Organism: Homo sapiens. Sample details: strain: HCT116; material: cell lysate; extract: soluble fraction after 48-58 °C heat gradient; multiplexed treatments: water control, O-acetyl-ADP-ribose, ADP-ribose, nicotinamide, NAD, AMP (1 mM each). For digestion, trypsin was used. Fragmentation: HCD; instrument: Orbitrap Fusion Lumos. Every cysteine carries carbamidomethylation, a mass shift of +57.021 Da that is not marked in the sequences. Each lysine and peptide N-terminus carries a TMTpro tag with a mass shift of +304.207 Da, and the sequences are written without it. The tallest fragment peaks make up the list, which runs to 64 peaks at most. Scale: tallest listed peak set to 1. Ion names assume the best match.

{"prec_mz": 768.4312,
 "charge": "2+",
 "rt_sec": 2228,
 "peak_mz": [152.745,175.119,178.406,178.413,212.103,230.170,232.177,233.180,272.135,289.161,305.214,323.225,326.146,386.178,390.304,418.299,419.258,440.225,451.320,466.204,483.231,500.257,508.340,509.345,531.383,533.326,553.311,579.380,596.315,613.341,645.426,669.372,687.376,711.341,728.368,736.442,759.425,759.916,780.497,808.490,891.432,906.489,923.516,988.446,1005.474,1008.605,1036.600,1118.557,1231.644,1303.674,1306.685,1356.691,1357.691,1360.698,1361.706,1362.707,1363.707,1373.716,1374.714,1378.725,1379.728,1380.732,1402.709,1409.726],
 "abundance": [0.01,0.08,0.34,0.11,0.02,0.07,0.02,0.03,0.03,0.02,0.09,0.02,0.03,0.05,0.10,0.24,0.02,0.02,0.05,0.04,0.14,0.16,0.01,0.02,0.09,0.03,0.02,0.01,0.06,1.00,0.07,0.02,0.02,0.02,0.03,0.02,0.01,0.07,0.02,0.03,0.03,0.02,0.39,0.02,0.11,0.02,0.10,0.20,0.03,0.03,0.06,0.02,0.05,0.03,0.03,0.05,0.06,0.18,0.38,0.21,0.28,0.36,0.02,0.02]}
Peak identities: 175.119 y1+; 212.103 internal-PN; 272.135 y2-NH3+; 289.161 y2+; 305.214 cleaved tag; 326.146 internal-PNN; 386.178 y3-NH3+; 390.304 a1+; 418.299 b1+; 483.231 y4-NH3+; 500.257 y4+; 531.383 b2+; 596.315 y5-NH3+; 613.341 y5+; 645.426 b3+; 711.341 y6-NH3+; 728.368 y6+; 759.425 precursor-H2O++; 759.916 precursor-NH3++; 780.497 a4+; 808.490 b4+; 891.432 y7+; 906.489 b5-NH3+; 923.516 b5+; 988.446 y8-NH3+; 1005.474 y8+; 1008.605 a6+; 1036.600 b6+; 1118.557 y9+
Likeliest peptide: IINYDLPNNR, 99%
Mods: only the fixed ones
Monoisotopic mass: 1534.8428 Da
Share of listed intensity explained: 54%
Cleavages seen: 8 of 9
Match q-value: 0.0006
Source protein: Eukaryotic initiation factor 4A-III (EIF4A3, P38919)
Organism: Homo sapiens
Precursor neutral mass: 1534.848 Da
Peptide ends: one end was not made by the enzyme